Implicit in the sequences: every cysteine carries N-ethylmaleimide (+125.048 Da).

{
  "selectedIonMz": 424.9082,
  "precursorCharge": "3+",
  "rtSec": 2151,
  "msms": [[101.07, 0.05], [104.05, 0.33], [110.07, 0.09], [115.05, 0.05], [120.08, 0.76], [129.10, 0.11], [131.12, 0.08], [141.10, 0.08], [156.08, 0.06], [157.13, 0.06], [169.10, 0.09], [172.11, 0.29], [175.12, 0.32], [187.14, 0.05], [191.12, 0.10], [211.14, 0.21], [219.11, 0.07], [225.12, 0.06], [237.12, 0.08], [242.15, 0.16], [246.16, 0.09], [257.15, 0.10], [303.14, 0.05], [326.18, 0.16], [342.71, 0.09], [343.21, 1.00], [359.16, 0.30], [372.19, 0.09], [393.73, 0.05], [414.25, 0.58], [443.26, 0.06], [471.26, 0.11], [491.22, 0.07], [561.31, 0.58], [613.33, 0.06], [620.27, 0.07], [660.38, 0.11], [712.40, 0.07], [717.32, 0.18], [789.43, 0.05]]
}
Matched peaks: 101.07 is Imm-Q, 120.08 is Imm-F, 141.10 is internal AP-CO, 169.10 is internal AP, 172.11 is y3++, 175.12 is y1, 191.12 is internal FA-CO, 219.11 is internal FA, 225.12 is b2-NH3, 242.15 is b2, 246.16 is y2, 326.18 is y3-NH3, 343.21 is y3, 372.19 is internal K[GG]E, 414.25 is y4, 471.26 is internal K[GG]EV, 561.31 is y5, 613.33 is b4, 660.38 is y6, 712.40 is b5, 789.43 is y7
Sequence: IQK[GG]EVFAPAR (99%)
Formula: C57H93N17O16
Monoisotopic mass: 1271.6986 Da
Precursor error: +3.3 ppm
Intensity explained: 70%
Cleavages seen: 8 of 9
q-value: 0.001
Protein's organism: Caenorhabditis elegans
Neutral mass: 1271.703 Da

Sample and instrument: The sample was sourced from Caenorhabditis elegans. Study of how proteasome loss changes ubiquitinated peptides in young adult Caenorhabditis elegans. Day-5 adult worms were fed control vector RNAi or rpn-6 RNAi, and diGly-modified peptides were enriched and quantified label-free. Worms lysed in urea, trypsin digested, diGly (K-ε-GG) antibody enrichment of Ub-peptides, C18 StageTip cleanup, label-free LC-MS/MS on Q Exactive Plus. Experimental condition: material: whole worms; genotype: wild type; time: day 5 of adulthood; extract: diGly (K-ε-GG) peptide enrichment; treatment: vector RNAi (control). Enzyme used for proteolysis: trypsin. Precursor fragmentation: HCD.